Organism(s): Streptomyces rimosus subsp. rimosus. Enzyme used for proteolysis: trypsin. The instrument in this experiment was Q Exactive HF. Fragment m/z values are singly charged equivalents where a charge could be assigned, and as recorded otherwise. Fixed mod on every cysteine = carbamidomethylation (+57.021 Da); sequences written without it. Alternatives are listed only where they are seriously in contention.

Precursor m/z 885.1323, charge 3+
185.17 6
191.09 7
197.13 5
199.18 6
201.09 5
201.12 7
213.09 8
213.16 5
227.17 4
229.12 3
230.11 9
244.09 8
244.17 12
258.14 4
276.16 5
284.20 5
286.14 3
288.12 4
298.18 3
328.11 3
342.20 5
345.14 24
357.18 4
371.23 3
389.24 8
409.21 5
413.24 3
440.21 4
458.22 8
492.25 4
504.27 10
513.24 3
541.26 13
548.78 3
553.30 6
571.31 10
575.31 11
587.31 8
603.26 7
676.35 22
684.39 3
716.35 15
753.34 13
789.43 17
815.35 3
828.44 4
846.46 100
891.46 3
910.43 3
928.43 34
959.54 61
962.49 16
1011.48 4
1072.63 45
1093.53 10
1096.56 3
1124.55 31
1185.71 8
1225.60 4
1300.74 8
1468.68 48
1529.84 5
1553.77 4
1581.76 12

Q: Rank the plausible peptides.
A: IKETDEPDPVTQDILIGLTADLEK
Probability correct: 99%

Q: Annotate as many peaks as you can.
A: y2 +EK = 276.16; y3 +L = 389.24; y4 +D = 504.27; y5 +A = 575.31; y6 +T = 676.35; y7 +L = 789.43; y8 +G = 846.46; y9 +I = 959.54; y10 +L = 1072.63; y11 +I = 1185.71; y12 +D = 1300.74; y14 +TQ = 1529.84; b3 +IKE = 371.23; b6 +TDE = 716.35; b8 +PD = 928.43; b9++ +P = 513.24; b10 +V = 1124.55; b11 +T = 1225.60; b13 +QD = 1468.68; b14 +I = 1581.76; y2-H2O = 258.14; y8-H2O = 828.44; a10 = 1096.56; a14 = 1553.77; internal-PV = 197.13; internal-IL-CO = 199.18; internal-VT = 201.12; internal-PD = 213.09; internal-IL = 227.17; internal-DI = 229.12; internal-TQ = 230.11; internal-QD = 244.09; internal-LIG = 284.20; internal-TAD = 288.12; internal-PVT = 298.18; internal-DIL = 342.20; internal-TQD = 345.14; internal-QDI = 357.18; internal-PDPV = 409.21; internal-TQDI = 458.22; internal-PVTQD = 541.26